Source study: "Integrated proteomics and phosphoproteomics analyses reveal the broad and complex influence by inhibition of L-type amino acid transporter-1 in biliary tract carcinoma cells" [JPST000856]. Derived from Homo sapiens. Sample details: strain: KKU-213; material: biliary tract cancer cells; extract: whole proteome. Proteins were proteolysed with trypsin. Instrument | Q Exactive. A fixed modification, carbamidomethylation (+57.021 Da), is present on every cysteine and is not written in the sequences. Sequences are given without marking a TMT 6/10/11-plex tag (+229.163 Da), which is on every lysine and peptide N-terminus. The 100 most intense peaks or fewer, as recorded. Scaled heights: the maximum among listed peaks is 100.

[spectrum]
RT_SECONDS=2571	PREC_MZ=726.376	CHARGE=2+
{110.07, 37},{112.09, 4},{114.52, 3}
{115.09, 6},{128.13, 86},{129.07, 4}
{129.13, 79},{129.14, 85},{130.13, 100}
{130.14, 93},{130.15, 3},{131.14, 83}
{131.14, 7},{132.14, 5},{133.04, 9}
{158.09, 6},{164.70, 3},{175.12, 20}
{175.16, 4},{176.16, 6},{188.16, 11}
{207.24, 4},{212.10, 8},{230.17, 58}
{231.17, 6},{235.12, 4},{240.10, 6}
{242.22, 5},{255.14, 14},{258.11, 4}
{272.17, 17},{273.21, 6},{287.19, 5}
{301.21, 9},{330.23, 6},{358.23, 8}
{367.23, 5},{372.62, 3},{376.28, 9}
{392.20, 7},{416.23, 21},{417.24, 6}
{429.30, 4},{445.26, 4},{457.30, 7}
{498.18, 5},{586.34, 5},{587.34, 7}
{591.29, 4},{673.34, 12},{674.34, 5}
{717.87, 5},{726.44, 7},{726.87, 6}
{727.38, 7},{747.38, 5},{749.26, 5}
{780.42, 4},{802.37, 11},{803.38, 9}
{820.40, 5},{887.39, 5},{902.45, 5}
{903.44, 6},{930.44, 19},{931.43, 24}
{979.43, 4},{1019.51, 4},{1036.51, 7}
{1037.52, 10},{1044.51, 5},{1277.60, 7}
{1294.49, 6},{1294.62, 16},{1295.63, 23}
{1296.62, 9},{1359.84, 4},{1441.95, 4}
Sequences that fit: {"ADQEEQIHPR": 0.99}
Calculated mass: 1450.7367 Da; Bond coverage: 7 of 9; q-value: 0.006; Protein match: LIM domain and actin-binding protein 1 (LIMA1, Q9UHB6); Position in protein: 118-127
Marked peaks: immonium H at 110.07, immonium R-NH3 at 112.09, tag reporter at 128.13, tag reporter at 129.13, tag reporter at 129.14, tag reporter at 130.13, tag reporter at 130.14, tag reporter at 130.15, tag reporter at 131.14, tag reporter at 131.14, tag reporter M+1 at 132.14, y1-NH3 at 158.09, y1 at 175.12, cleaved tag at 230.17, cleaved tag M+1 at 231.17, y2-NH3 at 255.14, y2 at 272.17, a1 at 273.21, b1 at 301.21, y3-NH3 at 392.20, b2 at 416.23, b2 M+1 at 417.24, b4 at 673.34, b4 M+1 at 674.34, b5 at 802.37, b5 M+1 at 803.38, a6 at 902.45, b6 at 930.44, y8 at 1036.51